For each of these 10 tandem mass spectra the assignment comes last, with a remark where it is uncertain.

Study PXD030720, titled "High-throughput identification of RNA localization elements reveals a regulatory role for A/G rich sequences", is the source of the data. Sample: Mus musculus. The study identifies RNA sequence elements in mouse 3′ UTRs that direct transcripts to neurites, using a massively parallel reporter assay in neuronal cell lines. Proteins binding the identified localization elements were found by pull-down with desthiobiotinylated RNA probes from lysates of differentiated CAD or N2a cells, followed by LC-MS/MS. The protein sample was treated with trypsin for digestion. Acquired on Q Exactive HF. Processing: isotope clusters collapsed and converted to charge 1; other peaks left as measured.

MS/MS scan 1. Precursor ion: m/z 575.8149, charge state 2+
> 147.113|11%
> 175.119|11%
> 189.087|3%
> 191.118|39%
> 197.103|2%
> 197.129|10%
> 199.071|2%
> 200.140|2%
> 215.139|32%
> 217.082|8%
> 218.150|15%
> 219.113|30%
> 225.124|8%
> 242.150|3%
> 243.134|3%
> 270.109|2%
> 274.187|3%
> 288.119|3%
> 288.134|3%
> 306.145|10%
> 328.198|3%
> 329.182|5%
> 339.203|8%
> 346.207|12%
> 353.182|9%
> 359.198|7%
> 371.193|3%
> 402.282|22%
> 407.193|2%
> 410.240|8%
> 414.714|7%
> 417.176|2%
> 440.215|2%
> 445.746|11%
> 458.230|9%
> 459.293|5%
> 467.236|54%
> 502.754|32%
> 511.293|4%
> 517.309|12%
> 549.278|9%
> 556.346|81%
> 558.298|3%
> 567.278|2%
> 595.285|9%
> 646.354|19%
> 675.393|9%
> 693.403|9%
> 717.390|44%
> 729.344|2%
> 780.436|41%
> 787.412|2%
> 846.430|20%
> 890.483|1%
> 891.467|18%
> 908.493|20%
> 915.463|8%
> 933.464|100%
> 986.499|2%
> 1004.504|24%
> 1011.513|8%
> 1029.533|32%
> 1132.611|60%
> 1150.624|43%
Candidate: ELQSHPLQAK
Confidence in the match: 99%
Chemical formula: C50H83N15O16
Precursor mass error: +0.9 ppm
Share of listed intensity explained: 38%
Neutral mass: 1149.615 Da
Peak identities: 147.113 [y1], 218.150 [y2], 346.207 [y3], 459.293 [y4], 556.346 [y5], 693.403 [y6], 780.436 [y7], 908.493 [y8], 511.293 [y9^2], 243.134 [b2], 371.193 [b3], 595.285 [b5], 200.140 [y2-H2O], 328.198 [y3-H2O], 329.182 [y3-NH3], 890.483 [y8-H2O], 891.467 [y8-NH3], 445.746 [y8-H2O^2], 225.124 [b2-H2O], 353.182 [b3-H2O], 440.215 [b4-H2O], 787.412 [b7-H2O], 915.463 [b8-H2O], 986.499 [b9-H2O], 215.139 [a2], 1150.624 [p], 242.150 [int. LQ], 339.203 [int. PLQ], 410.240 [int. PLQA]

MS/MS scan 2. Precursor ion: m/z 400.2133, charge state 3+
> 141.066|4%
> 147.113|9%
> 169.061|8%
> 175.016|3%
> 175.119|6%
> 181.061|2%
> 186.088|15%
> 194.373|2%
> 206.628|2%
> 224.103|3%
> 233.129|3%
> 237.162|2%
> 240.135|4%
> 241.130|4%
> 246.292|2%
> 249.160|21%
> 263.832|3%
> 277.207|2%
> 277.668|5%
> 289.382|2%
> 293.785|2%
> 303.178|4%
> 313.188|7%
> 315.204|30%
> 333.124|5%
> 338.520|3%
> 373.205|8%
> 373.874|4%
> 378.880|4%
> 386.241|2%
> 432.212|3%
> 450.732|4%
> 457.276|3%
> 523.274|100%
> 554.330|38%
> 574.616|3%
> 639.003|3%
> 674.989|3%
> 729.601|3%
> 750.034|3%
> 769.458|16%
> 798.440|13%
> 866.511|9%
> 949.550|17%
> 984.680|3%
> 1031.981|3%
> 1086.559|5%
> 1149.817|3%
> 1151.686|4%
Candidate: ANM[Oxidation]PSKPAAPAK
Confidence in the match: 99%
Chemical formula: C51H87N15O16S
Precursor mass error: +0.4 ppm
Share of listed intensity explained: 43%
Neutral mass: 1197.618 Da
Peak identities: 147.113 [y1], 315.204 [y3], 386.241 [y4], 457.276 [y5], 554.330 [y6], 277.668 [y6^2], 769.458 [y8], 866.511 [y9], 338.520 [y10^3], 186.088 [b2], 333.124 [b3], 949.550 [y10-CH4SO], 169.061 [b2-NH3], 378.880 [p-CH4SO^3], 240.135 [int. PAA], 313.188 [int. PSK]

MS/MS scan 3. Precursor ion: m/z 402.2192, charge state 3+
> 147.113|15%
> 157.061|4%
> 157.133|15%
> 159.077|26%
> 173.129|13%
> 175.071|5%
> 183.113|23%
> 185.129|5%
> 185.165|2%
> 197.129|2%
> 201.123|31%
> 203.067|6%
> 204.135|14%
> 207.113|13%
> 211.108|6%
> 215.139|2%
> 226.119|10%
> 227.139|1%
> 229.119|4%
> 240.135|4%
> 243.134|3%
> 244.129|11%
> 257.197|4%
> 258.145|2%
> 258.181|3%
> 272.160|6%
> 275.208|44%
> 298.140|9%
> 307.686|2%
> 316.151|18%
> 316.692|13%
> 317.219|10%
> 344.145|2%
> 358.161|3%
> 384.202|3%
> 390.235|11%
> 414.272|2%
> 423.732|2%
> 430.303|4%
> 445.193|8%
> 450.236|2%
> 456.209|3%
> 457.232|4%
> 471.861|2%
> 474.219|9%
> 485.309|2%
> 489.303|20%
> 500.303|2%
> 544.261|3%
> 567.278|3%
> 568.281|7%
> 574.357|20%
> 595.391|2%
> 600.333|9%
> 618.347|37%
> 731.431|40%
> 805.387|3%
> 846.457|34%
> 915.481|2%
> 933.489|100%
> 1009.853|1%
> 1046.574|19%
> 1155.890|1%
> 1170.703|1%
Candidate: SALEKALEDTK
Confidence in the match: 80%
Neutral mass: 1203.636 Da
Peak identities: 147.113 [y1], 933.489 [y8], 1046.574 [y9], 159.077 [b2], 272.160 [b3], 600.333 [b6], 474.219 [y4-H2O], 915.481 [y8-H2O], 358.161 [int. LED]

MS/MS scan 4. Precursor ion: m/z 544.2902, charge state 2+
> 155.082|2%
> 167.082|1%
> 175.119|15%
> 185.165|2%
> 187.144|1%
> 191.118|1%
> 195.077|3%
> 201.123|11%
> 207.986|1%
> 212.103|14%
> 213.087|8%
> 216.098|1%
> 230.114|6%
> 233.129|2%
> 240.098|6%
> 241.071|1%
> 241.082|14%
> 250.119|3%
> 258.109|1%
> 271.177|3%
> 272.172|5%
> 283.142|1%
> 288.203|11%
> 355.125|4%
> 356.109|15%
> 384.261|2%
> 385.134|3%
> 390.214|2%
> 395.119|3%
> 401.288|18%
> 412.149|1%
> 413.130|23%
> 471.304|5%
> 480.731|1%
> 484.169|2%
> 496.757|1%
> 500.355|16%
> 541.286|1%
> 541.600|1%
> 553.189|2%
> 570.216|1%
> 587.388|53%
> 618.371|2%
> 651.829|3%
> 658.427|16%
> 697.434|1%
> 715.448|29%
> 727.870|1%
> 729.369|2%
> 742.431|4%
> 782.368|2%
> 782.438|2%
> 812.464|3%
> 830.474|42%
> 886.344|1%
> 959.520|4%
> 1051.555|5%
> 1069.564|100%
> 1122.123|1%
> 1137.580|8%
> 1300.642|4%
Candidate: QEKIEGDLR
Confidence in the match: 55%
Neutral mass: 1086.566 Da
Peak identities: 175.119 [y1], 288.203 [y2], 830.474 [y7], 959.520 [y8], 258.109 [b2], 271.177 [y2-NH3], 812.464 [y7-H2O], 240.098 [b2-H2O], 241.082 [b2-NH3], 782.368 [b7-H2O], 230.114 [a2]

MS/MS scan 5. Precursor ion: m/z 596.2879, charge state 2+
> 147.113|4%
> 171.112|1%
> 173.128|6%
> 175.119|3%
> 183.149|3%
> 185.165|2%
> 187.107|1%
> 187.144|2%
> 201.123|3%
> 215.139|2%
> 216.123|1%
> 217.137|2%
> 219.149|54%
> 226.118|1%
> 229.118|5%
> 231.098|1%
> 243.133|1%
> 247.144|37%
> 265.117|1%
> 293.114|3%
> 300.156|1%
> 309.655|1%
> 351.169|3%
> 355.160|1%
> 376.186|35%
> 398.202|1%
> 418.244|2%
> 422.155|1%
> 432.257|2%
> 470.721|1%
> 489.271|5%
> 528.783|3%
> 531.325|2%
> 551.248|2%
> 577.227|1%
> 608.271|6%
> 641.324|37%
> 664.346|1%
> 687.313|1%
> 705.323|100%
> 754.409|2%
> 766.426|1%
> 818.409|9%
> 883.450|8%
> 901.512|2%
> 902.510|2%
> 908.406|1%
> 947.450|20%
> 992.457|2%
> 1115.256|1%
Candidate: not identified
Neutral mass: 1190.561 Da

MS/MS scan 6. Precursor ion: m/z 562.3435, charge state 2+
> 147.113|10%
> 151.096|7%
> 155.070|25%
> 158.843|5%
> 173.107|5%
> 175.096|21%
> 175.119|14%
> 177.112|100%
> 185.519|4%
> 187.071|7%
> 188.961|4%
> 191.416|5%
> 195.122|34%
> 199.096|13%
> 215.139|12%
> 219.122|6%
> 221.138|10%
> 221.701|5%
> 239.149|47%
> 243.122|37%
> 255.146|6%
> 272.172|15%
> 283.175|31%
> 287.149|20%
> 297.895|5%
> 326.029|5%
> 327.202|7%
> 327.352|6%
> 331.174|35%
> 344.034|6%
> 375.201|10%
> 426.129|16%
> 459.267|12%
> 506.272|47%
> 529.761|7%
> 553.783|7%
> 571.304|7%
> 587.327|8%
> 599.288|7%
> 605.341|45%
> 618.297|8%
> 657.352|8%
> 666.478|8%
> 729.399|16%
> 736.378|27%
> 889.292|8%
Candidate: not identified
Neutral mass: 1122.672 Da

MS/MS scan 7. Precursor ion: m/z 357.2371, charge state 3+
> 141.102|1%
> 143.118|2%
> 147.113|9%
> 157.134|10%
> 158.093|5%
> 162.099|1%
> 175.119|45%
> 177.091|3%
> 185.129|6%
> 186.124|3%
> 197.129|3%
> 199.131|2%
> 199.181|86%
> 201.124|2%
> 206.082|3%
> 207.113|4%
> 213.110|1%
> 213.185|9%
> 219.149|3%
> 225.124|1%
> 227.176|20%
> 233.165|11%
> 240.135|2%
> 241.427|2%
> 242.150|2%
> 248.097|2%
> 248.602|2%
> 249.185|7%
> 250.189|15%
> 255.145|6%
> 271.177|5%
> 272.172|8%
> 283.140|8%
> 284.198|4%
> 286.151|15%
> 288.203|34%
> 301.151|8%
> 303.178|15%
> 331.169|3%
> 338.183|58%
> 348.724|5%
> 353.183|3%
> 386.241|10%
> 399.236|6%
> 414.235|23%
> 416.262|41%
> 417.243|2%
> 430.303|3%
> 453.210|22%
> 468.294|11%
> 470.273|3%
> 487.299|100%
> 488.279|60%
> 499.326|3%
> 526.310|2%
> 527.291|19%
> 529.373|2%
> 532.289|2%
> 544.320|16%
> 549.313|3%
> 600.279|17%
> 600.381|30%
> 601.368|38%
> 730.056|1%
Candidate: no confident match
Neutral mass: 1068.689 Da

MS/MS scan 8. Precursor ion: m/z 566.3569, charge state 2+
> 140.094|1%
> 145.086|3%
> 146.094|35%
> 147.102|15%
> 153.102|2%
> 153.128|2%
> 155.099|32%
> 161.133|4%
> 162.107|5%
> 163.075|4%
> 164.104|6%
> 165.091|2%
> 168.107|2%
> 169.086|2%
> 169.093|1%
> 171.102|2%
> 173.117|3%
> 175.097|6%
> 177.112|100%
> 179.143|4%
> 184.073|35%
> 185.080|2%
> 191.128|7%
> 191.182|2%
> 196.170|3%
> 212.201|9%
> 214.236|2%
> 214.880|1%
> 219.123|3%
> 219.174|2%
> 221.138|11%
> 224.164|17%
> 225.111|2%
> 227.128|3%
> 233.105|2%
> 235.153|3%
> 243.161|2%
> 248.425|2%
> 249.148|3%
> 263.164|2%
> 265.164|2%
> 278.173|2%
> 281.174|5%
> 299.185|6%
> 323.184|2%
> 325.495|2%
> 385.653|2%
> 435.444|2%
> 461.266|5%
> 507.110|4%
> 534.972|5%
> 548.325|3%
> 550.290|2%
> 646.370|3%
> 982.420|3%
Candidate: unidentified
Neutral mass: 1130.699 Da

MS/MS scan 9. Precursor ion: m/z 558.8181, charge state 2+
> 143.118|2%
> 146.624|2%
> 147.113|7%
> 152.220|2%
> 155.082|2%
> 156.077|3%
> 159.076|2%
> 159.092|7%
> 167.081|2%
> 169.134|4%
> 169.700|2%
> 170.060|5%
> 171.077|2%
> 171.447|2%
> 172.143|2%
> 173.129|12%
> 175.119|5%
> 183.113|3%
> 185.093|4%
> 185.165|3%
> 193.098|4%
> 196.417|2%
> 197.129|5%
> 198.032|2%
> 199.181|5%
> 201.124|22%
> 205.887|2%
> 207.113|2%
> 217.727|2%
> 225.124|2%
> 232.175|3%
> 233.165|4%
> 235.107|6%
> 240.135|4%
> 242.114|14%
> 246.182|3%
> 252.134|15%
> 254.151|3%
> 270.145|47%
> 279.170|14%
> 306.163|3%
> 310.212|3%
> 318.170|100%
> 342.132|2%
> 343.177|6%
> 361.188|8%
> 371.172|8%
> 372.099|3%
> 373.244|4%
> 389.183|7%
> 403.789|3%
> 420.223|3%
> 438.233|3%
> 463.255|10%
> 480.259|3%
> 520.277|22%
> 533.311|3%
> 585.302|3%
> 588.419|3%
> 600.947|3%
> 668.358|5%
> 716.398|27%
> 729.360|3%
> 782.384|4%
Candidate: unknown
Neutral mass: 1115.622 Da

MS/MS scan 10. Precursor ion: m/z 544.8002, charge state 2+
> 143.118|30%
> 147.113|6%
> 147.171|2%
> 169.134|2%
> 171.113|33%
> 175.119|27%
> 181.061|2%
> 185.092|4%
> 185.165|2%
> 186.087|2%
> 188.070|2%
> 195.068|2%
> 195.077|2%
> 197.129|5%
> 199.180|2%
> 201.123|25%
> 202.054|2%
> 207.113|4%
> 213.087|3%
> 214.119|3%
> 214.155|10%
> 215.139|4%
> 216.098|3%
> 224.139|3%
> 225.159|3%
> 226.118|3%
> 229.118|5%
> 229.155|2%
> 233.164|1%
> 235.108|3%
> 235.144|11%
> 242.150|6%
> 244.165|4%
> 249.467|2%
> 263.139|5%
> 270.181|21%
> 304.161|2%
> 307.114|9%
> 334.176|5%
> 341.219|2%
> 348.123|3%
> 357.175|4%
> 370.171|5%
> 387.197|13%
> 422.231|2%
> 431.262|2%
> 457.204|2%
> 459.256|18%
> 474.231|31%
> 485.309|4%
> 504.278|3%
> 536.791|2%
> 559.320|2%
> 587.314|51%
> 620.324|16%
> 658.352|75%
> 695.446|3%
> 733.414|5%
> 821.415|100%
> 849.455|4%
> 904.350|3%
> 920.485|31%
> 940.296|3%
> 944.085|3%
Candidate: not identified
Neutral mass: 1087.586 Da